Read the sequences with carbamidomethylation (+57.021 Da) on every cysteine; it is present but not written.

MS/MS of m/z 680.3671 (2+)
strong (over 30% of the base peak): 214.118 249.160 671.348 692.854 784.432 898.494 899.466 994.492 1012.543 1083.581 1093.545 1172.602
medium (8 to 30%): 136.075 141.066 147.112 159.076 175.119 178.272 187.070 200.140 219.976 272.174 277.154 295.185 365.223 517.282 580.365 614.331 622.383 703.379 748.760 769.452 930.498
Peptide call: YLALDLGPDNIR
How sure: 99%
Error: +0.2 ppm
Bonds covered: 7 of 11
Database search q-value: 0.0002
Precursor neutral mass: 1358.720 Da
Order not shown by the fragments: Y1-L2, P8-I11
Fragment ions: 175.119 is y1, 614.331 is y5, 671.348 is y6, 784.432 is y7, 899.466 is y8, 1012.543 is y9, 1083.581 is y10, 277.154 is b2, 249.160 is a2, 136.075 is Imm-Y

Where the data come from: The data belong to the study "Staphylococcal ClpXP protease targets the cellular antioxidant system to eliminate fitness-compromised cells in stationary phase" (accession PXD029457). Origin (species): Staphylococcus aureus. Protease for the digest: trypsin. Mass spectrometer: Orbitrap Fusion Lumos.